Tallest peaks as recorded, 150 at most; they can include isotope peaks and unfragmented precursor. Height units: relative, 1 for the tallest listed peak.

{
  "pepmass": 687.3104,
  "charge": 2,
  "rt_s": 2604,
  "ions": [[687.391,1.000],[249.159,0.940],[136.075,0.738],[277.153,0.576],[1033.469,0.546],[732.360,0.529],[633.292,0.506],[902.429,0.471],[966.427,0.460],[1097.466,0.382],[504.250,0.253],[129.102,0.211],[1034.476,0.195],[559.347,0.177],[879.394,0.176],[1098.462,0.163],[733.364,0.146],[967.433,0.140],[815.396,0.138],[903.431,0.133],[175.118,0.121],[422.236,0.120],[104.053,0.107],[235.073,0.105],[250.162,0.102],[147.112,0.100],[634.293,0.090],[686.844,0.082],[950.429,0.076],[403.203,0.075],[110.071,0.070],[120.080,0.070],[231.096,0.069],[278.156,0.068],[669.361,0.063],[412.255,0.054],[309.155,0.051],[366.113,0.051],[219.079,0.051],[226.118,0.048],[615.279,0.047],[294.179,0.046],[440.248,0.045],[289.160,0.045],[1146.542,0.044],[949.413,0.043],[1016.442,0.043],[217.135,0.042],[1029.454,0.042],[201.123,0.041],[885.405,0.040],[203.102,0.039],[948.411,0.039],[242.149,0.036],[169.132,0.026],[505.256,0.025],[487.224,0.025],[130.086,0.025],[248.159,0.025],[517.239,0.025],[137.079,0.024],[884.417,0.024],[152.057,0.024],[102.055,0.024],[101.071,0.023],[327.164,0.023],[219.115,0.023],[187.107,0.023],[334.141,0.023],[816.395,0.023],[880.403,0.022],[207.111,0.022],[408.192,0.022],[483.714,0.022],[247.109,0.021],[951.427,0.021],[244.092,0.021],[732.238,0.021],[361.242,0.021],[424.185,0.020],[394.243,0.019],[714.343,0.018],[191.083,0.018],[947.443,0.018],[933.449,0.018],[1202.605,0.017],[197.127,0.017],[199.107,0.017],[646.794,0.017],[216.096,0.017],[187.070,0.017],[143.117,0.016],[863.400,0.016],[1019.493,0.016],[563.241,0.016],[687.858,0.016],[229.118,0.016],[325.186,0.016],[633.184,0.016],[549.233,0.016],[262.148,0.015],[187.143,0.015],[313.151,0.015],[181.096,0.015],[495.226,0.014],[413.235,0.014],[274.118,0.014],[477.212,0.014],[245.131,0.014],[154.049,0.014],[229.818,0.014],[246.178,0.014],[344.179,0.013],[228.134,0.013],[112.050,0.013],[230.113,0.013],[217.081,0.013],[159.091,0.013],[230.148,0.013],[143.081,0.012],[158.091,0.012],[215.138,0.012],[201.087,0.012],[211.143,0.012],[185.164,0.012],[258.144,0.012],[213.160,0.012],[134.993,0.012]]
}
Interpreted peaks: 175.118 [y1]; 289.160 [y2]; 403.203 [y3]; 504.250 [y4]; 633.292 [y5]; 732.360 [y6]; 879.394 [y7]; 966.427 [y8]; 483.714 [y8²⁺]; 1097.466 [y9]; 549.233 [y9²⁺]; 277.153 [b2]; 408.192 [b3]; 495.226 [b4]; 158.091 [y1-NH3]; 487.224 [y4-NH3]; 615.279 [y5-H2O]; 714.343 [y6-H2O]; 815.396 [y7-CH4SO]; 902.429 [y8-CH4SO]; 948.411 [y8-H2O]; 1033.469 [y9-CH4SO]; 517.239 [y9-CH4SO²⁺]; 477.212 [b4-H2O]; 249.159 [a2]; 191.083 [int MS-CO]; 201.123 [int VE-CO]; 203.102 [int ET-CO]; 216.096 [int TN]; 217.135 [int LM-CO]; 219.079 [int MS]; 219.115 [int M[Oxidation]V-CO]; 229.118 [int VE]; 231.096 [int ET]; 235.073 [int SM[Oxidation]]; 245.131 [int LM]; 247.109 [int M[Oxidation]V]; 334.141 [int SM[Oxidation]V]; 366.113 [int MSM[Oxidation]]; 102.055 [Imm-E]; 104.053 [Imm-M]; 136.075 [Imm-Y]; 137.079 [Imm-Y 13C]; 250.162 [a2 13C]; 278.156 [b2 13C]; 505.256 [y4 13C]; 634.293 [y5 13C]; 733.364 [y6 13C]; 816.395 [y7-CH4SO 13C]; 880.403 [y7 13C]; 903.431 [y8-CH4SO 13C]; 949.413 [y8-H2O 13C]; 967.433 [y8 13C]; 1034.476 [y9-CH4SO 13C]; 1098.462 [y9 13C]
Rank 1: YLMSM[Oxidation]VETNNR
Confidence: very high
Not ruled out: none
Chemical formula: C56H92N16O20S2
Precursor mass error: -3.8 ppm
Explained intensity: 71%
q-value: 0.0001
From protein: Outer membrane protein assembly factor BamC (bamC, Q9KQ48)
Position in protein: 154-164
Species: Vibrio cholerae
Measured neutral mass: 1372.606 Da
Residues the ladder does not order: Y1-L2

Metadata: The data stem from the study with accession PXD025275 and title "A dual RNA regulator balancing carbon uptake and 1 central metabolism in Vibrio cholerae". The origin of the sample is Vibrio cholerae O1 biovar El Tor str. N16961. Conditions of this sample: material: cell lysate immunoprecipitate; genotype: wild type with SPA-tagged vcdP over-expression plasmid; treatment: anti-FLAG pull-down; medium: LB; time: mid-log phase. Protease for the digest: trypsin. Setup: Q Exactive Plus, HCD.